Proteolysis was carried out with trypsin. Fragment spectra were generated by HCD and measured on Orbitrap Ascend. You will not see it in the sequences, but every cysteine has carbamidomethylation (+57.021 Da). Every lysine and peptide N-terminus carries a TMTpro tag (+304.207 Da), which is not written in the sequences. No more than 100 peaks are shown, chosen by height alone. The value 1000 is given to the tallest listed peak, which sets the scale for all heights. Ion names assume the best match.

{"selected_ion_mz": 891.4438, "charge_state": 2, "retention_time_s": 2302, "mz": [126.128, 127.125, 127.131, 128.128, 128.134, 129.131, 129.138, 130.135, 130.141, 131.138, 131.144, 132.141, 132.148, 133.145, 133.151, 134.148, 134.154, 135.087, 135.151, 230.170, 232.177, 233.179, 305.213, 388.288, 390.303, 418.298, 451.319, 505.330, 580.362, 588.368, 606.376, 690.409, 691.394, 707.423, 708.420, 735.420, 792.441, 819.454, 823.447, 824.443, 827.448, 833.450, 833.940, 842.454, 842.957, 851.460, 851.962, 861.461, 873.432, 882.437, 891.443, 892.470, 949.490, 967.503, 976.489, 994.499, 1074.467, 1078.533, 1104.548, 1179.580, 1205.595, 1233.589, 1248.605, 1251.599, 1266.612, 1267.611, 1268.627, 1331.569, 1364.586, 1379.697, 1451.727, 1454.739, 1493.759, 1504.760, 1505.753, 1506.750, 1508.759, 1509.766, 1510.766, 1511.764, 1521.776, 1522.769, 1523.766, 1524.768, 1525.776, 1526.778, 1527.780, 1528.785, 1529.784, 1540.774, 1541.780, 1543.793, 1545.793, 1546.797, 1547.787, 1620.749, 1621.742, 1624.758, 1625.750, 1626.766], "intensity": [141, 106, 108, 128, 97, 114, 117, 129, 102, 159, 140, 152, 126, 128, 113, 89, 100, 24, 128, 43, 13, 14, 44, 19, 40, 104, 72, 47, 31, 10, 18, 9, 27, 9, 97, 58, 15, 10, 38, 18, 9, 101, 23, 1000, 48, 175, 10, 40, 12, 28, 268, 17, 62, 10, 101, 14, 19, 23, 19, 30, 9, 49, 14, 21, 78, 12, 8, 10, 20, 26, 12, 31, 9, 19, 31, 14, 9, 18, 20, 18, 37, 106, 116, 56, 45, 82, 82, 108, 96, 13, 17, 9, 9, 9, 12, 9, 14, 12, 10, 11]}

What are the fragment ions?
y1	451.319
y2	580.362
y3	708.420
y4	823.447
y9	1364.586
b1	418.298
b2	505.330
b3	606.376
b4	735.420
b5	792.441
b7	1074.467
b9	1331.569
y3-H2O	690.409
y3-NH3	691.394
y6-H3PO4	949.490
y7-H3PO4	1078.533
y8-H3PO4	1179.580
y9-H3PO4	1266.612
b3-H2O	588.368
b6-H3PO4	861.461
b7-H3PO4	976.489
b8-H3PO4	1104.548
b9-H3PO4	1233.589
a1	390.303
a4	707.423
prec-H3PO4 2+	842.454
prec-H2O 2+	882.437
prec 2+	891.443
whole tag	305.213
reporter	126.128
reporter	127.125
reporter	127.131
reporter	128.128
reporter	128.134
reporter	129.131
reporter	129.138
reporter	130.135
reporter	130.141
reporter	131.138
reporter	131.144
reporter	132.141
reporter	132.148
reporter	133.145
reporter	133.151
reporter	134.148
reporter	134.154
reporter	135.151
y4 isotope	824.443
prec-H3PO4 2+ isotope	842.957
y9-H3PO4 isotope	1267.611

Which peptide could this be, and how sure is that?
1. LSTEGS(ph)DQEK (0.99)

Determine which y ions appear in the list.
y1, y2, y3, y4 and y9.

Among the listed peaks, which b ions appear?
b1, b2, b3, b4, b5, b7 and b9.